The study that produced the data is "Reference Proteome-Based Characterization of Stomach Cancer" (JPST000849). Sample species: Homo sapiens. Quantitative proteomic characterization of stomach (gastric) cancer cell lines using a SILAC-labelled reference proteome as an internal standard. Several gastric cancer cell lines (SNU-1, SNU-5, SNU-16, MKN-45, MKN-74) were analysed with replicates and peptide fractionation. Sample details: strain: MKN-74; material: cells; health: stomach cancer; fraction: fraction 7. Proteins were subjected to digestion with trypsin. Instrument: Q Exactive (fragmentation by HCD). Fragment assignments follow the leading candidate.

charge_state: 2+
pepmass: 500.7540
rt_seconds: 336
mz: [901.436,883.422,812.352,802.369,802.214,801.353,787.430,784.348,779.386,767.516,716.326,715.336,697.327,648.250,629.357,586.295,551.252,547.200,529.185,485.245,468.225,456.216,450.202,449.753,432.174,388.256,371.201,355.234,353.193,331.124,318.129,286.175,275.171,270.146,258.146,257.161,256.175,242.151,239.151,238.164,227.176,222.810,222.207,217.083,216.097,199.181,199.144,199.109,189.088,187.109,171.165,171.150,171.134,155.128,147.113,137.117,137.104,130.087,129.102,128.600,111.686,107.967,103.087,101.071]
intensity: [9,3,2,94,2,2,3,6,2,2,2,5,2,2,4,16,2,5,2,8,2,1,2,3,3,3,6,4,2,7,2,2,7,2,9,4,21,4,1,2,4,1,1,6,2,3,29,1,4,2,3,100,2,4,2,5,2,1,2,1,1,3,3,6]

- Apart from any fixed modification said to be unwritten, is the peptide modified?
  Yes, it is modified: a heavy SILAC label on K9.

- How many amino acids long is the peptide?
  Residues: 9.

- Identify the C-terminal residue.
  Lysine, i.e. K.

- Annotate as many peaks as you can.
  [(155.128, "y1"), (256.175, "y2"), (371.201, "y3"), (485.245, "y4"), (586.295, "y5"), (715.336, "y6"), (802.369, "y7"), (901.436, "y8"), (199.144, "b2"), (286.175, "b3"), (137.117, "y1-H2O"), (238.164, "y2-H2O"), (239.151, "y2-NH3"), (353.193, "y3-H2O"), (697.327, "y6-H2O"), (883.422, "y8-H2O"), (171.150, "a2"), (187.109, "int VS"), (189.088, "int SE-CO"), (216.097, "int TN"), (217.083, "int SE"), (318.129, "int SET"), (331.124, "int TND"), (432.174, "int SETN")]

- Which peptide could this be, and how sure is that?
  VVSETNDTK(+8.01), probability 0.99